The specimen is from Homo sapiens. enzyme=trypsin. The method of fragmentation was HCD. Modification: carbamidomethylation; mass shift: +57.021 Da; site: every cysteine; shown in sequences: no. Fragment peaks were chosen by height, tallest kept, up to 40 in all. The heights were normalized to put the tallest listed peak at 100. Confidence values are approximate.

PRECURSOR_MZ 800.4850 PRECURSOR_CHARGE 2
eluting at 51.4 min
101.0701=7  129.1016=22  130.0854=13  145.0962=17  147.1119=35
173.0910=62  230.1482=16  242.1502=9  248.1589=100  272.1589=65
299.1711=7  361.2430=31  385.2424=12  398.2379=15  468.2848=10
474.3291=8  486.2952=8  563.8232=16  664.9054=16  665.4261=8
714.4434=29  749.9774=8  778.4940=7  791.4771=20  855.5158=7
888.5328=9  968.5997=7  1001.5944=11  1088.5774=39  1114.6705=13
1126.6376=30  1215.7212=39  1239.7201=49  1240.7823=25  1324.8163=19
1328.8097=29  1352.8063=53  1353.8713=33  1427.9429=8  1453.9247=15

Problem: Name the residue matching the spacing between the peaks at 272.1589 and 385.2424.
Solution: For a gap of 113.0835, the match is leucine or isoleucine (L/I), with residue mass 113.0841.

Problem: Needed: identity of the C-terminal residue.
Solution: Lysine, i.e. K.

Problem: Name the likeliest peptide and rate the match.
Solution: TAVLTLIREEIITK [very strong, 99%]

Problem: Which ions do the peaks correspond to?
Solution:
147.11  y1 +K
248.16  y2 +T
361.24  y3 +I
474.33  y4 +I
1001.59  y8
1114.67  y9 +L
1215.72  y10 +T
1328.81  y11 +L
664.91  y11(2+)
714.44  y12(2+) +V
173.09  b2 +TA
272.16  b3 +V
385.24  b4 +L
486.30  b5 +T
1126.64  b10
563.82  b10(2+)
1239.72  b11 +I
1352.81  b12 +I
129.10  y1-H2O
130.09  y1-NH3
230.15  y2-H2O
468.28  b5-H2O
145.10  a2
1324.82  a12
791.48  precursor-H2O(2+)

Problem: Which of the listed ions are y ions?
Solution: y1, y2, y3, y4, y8, y9, y10, y11 and y12.

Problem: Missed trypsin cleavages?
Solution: Missed cleavages: 1; C-terminal to R8.